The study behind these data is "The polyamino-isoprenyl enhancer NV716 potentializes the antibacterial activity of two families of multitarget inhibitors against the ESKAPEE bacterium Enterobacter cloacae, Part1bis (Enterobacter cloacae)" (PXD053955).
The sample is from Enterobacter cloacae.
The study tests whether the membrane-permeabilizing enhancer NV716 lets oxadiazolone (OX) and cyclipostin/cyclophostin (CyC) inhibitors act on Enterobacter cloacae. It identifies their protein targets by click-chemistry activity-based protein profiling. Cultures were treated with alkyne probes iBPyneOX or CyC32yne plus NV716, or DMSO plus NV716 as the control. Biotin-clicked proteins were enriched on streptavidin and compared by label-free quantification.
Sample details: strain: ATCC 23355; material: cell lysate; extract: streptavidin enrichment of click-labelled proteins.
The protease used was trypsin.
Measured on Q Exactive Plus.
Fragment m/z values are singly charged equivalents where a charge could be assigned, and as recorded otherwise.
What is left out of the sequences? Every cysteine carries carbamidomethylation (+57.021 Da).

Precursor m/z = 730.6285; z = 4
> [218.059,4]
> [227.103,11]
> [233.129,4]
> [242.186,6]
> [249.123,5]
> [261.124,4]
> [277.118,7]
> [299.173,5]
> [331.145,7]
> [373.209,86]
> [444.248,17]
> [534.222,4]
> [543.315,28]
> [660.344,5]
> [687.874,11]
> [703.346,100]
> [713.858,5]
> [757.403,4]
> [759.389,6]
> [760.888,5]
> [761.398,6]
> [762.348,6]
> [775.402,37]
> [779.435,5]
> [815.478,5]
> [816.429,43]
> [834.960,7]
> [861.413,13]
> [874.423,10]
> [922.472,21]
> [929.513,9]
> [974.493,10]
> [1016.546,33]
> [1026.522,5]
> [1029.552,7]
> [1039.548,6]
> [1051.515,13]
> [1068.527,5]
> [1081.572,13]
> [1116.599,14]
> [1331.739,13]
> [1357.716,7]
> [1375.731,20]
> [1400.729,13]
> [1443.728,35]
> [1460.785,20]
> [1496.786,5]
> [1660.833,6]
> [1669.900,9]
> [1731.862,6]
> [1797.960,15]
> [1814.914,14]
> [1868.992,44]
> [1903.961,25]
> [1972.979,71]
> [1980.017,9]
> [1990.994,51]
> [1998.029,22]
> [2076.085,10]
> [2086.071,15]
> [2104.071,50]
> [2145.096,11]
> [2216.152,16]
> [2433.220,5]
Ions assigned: y3 +PEK 373.209; y5 +GL 543.315; y6 +C 703.346; y7 +I 816.429; y8 +L 929.513; y9 +S 1016.546; y15++ 834.960; y16 +E 1797.960; y17 +A 1868.992; y18 +E 1998.029; y19 +F 2145.096; y20 +A 2216.152; b2 +IK 242.186; b4 +SD 444.248; b7 +PYA 775.402; b8 +F 922.472; b9 +E 1051.515; b13++ 760.888; b15 +PN 1731.862; b17 +TA 1903.961; b18 +S 1990.994; b19 +L 2104.071; y18-H2O 1980.017; b16-H2O 1814.914; b18-H2O 1972.979; b19-H2O 2086.071; a19 2076.085; int. CG 218.059; int. PE 227.103; int. PY-CO 233.129; int. FE-CO 249.123; int. PY 261.124; int. FE 277.118; int. ICG 331.145
Top candidate: IKSDPYAFEAELRPNTASLICGLPEK
P(correct): 0.99
Calculated monoisotopic mass: 2918.4848 Da; Error: +0.0 ppm; Matched intensity: 75%; From protein: 1,4-alpha-glucan branching enzyme GlgB (glgB, A0A7H8UBW2); Residues: 201-226; Species: Enterobacter cloacae; Precursor neutral mass: 2918.485 Da; Order not shown by the fragments: I1-K2, S3-D4, P5-Y6, L12-R13, P14-N15, T16-A17, G22-L23, P24-K26